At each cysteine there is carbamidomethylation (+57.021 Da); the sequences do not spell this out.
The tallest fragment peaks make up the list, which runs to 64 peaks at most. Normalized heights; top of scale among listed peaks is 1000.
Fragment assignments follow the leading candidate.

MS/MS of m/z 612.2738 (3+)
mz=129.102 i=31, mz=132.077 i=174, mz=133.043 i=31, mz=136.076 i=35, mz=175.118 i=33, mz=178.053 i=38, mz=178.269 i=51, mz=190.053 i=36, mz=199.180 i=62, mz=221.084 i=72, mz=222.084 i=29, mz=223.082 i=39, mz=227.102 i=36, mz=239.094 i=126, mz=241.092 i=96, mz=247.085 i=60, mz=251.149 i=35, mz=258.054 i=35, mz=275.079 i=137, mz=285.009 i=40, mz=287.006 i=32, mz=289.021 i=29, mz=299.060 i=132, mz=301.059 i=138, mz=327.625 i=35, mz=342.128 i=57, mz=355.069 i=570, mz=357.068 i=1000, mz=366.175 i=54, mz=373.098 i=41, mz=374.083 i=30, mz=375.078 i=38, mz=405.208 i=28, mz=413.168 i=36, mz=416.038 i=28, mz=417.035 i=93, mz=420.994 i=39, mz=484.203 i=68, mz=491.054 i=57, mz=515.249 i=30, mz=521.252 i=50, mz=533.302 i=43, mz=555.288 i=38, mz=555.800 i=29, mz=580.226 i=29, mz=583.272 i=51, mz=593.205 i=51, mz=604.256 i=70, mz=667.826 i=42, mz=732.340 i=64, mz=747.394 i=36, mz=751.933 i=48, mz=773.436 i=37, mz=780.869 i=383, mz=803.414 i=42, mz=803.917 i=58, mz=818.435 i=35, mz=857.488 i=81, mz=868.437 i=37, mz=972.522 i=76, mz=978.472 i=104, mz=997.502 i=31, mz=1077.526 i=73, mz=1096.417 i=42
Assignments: 129.102 y1-H2O, 133.043 immonium C(cam), 247.085 a2, 258.054 b2-NH3, 275.079 b2, 405.208 y4, 533.302 y5, 667.826 y13++, 732.340 y14++, 747.394 y7, 780.869 y15++, 818.435 y8, 978.472 y9, 1077.526 y10
Putative peptide: NCPEDAAVCAVDKNGSK
Confidence: firm
Could also be: none close
Matched intensity: 21%; Source protein: Cation-independent mannose-6-phosphate receptor (Igf2r, Q07113); Protein positions: 524-540; Organism: Mus musculus; Measured neutral mass: 1833.800 Da; Residues the ladder does not order: N1-C2, D5-A7, V11-D12, N14-K17

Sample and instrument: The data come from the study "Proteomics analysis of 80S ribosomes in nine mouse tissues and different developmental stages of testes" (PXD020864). Source species: Mus musculus. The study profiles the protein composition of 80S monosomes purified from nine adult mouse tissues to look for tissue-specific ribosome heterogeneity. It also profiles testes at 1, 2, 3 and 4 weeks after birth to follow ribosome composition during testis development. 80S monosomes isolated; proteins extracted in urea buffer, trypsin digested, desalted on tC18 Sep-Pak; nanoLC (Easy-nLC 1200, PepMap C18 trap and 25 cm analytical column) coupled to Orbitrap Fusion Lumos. Sample conditions: material: kidney; time: adult; extract: 80S ribosome (monosome) proteins. Proteins were cut into peptides with trypsin. The spectra come from Orbitrap Fusion Lumos, and fragmentation was by HCD.